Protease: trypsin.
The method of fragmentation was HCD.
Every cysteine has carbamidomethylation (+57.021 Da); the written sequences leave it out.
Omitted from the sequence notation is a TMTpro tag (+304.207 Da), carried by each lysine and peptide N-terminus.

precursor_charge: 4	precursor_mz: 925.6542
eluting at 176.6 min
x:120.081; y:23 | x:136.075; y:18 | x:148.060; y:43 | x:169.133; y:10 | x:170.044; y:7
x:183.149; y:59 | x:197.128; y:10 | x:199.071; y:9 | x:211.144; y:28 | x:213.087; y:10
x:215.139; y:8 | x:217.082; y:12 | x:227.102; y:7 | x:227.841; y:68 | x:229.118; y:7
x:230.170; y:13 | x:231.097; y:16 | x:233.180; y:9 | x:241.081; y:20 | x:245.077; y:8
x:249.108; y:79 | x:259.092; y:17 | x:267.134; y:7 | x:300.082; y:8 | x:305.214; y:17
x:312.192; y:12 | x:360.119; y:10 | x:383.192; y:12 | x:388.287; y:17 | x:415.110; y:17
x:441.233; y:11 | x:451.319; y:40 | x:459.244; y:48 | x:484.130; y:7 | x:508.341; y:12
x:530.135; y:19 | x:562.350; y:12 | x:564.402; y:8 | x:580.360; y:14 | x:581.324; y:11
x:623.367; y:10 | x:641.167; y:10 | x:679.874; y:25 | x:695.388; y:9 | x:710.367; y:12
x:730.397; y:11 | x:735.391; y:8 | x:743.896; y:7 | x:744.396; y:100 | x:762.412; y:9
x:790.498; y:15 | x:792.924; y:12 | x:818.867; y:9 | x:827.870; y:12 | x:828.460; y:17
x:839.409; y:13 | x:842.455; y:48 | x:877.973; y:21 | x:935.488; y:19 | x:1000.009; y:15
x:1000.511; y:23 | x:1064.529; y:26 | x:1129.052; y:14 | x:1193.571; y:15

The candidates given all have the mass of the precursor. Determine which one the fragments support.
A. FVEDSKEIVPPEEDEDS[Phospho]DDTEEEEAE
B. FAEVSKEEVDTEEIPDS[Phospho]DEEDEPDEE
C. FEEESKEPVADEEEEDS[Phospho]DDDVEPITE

C (FEEESKEPVADEEEEDS[Phospho]DDDVEPITE). Matched b and y ions per candidate: 1 for A, 1 for B and 16 for C.

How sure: 99%
Marked peaks: 120.081 (imm. F), 148.060 (y1), 169.133 (PV-CO internal), 183.149 (PI-CO internal), 197.128 (PV internal), 199.071 (ES-H2O internal), 211.144 (PI internal), 215.139 (IT internal), 217.082 (ES internal), 227.102 (EP internal), 229.118 (VE internal), 231.097 (y2-H2O), 241.081 (EE-H2O internal), 245.077 (DE internal), 249.108 (y2), 259.092 (EE internal), 305.214 (tag ion), 312.192 (PIT internal), 383.192 (PVAD internal), 441.233 (y4-H2O), 459.244 (y4), 562.350 (KE internal), 581.324 (b2), 679.874 (b6++), 710.367 (b3), 735.391 (b7-H2O++), 744.396 (b7++), 792.924 (b8++), 839.409 (b4), 842.455 (b9++), 877.973 (b10++), 935.488 (b11++), 1000.009 (b12++), 1000.511 (b12++ M+1), 1064.529 (b13++), 1129.052 (b14++), 1193.571 (b15++)